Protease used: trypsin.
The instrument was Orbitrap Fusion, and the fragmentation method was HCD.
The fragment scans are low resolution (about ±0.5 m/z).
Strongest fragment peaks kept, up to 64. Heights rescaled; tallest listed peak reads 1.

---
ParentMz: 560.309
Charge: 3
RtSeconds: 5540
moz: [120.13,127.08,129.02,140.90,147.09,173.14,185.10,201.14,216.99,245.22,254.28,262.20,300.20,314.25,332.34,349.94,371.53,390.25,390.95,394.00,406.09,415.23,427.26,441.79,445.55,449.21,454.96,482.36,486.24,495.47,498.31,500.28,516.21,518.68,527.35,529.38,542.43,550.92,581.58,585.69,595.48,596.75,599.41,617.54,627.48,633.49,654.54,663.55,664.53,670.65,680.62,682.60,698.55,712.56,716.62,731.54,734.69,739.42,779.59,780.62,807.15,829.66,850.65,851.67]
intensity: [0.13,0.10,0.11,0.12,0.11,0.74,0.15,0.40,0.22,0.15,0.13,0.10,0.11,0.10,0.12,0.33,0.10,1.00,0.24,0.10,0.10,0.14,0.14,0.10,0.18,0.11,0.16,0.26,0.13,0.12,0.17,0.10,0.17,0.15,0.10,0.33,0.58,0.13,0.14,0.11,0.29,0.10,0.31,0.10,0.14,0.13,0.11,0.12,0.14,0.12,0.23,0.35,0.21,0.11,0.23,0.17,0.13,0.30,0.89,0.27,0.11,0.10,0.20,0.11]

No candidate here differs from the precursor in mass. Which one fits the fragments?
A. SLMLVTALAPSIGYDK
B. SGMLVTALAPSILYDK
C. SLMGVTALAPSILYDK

It's A: SLMLVTALAPSIGYDK.

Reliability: 99%
Assignments: 262.20 is y2, 332.34 is b3, 482.36 is y4 or y9++, 595.48 is y5, 599.41 is b12++, 664.53 is y6-H2O, 682.60 is y6, 698.55 is b7-H2O, 716.62 is b7, 779.59 is y7, 780.62 is y7 isotope, 829.66 is b8, 850.65 is y8, 851.67 is y8 isotope